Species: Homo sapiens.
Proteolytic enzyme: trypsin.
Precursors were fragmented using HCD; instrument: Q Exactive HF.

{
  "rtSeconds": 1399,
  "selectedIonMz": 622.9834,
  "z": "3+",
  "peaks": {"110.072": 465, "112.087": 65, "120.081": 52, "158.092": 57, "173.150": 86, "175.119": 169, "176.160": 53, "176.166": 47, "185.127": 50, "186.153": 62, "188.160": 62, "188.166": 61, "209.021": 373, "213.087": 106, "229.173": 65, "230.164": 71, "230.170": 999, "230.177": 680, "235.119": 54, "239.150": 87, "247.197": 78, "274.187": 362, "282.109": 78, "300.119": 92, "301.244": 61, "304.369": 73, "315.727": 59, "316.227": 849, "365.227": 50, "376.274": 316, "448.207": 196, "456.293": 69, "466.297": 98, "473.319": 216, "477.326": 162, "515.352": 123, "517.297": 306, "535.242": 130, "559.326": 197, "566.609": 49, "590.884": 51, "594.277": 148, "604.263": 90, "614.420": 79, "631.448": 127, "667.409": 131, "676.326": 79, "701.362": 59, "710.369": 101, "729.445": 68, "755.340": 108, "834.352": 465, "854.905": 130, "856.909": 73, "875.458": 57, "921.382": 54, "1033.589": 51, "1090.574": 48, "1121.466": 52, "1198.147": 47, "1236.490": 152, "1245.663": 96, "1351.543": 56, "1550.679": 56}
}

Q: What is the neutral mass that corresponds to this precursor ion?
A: From (m/z − 1.00728) × 3 we get 1865.928 Da.

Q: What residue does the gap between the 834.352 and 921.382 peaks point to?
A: The spacing comes out at 87.030. That corresponds to serine (S), residue mass 87.032.

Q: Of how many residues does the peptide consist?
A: Number of residues: 13.

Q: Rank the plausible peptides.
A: (tmt)-CDSSPDSAEDVRK(tmt) - confident

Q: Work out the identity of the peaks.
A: imm R-NH3 = 112.087, intact tag = 230.170, internal SPD-H2O = 282.109, internal SPD = 300.119, y3(2+) = 316.227, y4-NH3(2+) = 365.227, y1 = 376.274, b2 = 448.207, y2-NH3 = 515.352, y7(2+) = 517.297, b3 = 535.242, b4-H2O = 604.263, y3-NH3 = 614.420, y3 = 631.448, y11-H2O(2+) = 701.362, y11(2+) = 710.369, y4-NH3 = 729.445, b6 = 834.352, b7 = 921.382, y7 = 1033.589, b9 = 1121.466, b10 = 1236.490, y9 = 1245.663